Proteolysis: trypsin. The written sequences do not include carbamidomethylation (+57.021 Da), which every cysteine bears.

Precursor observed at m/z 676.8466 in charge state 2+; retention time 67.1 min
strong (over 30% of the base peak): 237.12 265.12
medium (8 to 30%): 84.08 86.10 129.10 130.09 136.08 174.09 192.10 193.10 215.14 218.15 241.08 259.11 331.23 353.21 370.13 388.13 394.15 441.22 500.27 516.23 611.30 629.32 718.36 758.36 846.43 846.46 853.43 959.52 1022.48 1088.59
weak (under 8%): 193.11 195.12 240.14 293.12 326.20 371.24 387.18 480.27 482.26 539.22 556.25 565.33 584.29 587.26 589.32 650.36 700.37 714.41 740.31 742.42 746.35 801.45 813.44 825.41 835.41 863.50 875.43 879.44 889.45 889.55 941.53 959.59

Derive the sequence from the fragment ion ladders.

Precursor neutral mass is 1351.679 Da (m/z 676.8466, charge state 2+).

Reading from the C-terminal end, the y series starts at water plus a proton (19.018):
y2 218.15: +199.13 = a gap (could be A + K, in either order)
y3 331.23: +113.08 = L/I
y5 589.32: +258.09 = a gap consistent with E + E
y6 718.36: +129.04 = E
y7 846.46: +128.10 = K
y9 1088.59: +242.13 = a gap (could be E + L/I, or K + N, in either order)
Spacing between the final y ion and MH+: 264.10 = a gap (could be T + Y, in either order)

b fragments, read from the N-terminus, starting with one proton (1.007):
b2 265.12: +264.11 = a gap (could be T + Y, in either order)
b3 394.15: +129.03 = E

From b 394.15, y 846.46 and the neutral mass: 113.08 = L/I

That gives [264.11]ELKE[258.09]L[199.13]; these steps do not settle the rest. Each L may be isoleucine.

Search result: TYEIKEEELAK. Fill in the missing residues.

TY weighs 264.111, for the gap of 264.11.
EE weighs 258.085, for the gap of 258.09.
AK weighs 199.132, for the gap of 199.13.
Its calculated mass is 1351.687 Da, and the precursor gives 1351.679.

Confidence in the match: very high
Peaks accounted for: y1-18 129.10, y2 218.15, a2 237.12, b2 265.12, y3 331.23, int KEE 387.18, int EEE 388.13, b3 394.15, y8^2 480.27, int EIKE 500.27, int KEEE 516.23, y5 589.32, y6 718.36, y7 846.46, b7-18 875.43, y8-18 941.53, y8 959.52, b8 1022.48, y9 1088.59